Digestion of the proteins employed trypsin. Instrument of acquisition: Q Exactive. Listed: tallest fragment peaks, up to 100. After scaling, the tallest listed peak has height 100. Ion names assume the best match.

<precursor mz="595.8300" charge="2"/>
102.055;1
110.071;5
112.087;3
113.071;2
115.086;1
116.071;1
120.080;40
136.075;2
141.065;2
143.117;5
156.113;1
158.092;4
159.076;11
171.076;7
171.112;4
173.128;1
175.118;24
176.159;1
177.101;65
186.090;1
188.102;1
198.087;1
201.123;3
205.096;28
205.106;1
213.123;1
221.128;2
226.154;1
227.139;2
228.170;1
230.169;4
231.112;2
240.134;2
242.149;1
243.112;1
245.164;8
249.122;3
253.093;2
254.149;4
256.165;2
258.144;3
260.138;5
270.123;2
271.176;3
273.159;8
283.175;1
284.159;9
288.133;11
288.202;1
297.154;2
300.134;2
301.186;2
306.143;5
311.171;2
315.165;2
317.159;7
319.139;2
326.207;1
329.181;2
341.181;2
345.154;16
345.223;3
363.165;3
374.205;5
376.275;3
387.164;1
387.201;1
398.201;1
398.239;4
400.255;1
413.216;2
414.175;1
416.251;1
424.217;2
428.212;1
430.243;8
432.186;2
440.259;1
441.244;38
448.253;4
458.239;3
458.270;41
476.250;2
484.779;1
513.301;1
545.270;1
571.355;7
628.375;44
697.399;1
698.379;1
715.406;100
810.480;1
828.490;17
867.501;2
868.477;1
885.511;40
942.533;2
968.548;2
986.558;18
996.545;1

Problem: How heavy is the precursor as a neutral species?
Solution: 1189.645 Da, i.e. (m/z − 1.00728) × 2.

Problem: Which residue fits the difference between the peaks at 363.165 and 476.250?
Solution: The separation is 113.085, consistent with leucine or isoleucine (L/I) at residue mass 113.084.

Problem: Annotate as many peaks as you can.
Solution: 102.055 imm(E), 112.087 imm(R-NH3), 120.080 imm(F), 141.065 int. AS-H2O, 143.117 int. LG-CO, 158.092 y(1)-NH3, 159.076 int. AS, 171.112 int. LG, 173.128 int. SI-CO, 175.118 y(1), 177.101 a(2), 201.123 int. SI, 205.096 b(2), 242.149 int. QL, 271.176 y(2)-NH3, 288.202 y(2), 329.181 int. GASI, 345.154 b(4)-H2O, 345.223 y(3), 363.165 b(4), 428.212 int. EQLG, 448.253 a(5), 458.239 b(5)-H2O, 476.250 b(5), 484.779 y(9)-H2O(2+), 697.399 y(6)-H2O, 698.379 y(6)-NH3, 715.406 y(6), 810.480 y(7)-H2O, 828.490 y(7), 968.548 y(9)-H2O, 986.558 y(9)

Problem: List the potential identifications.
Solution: FGASIEQLGIR
Certainty: 0.99
Other possibilities: n/a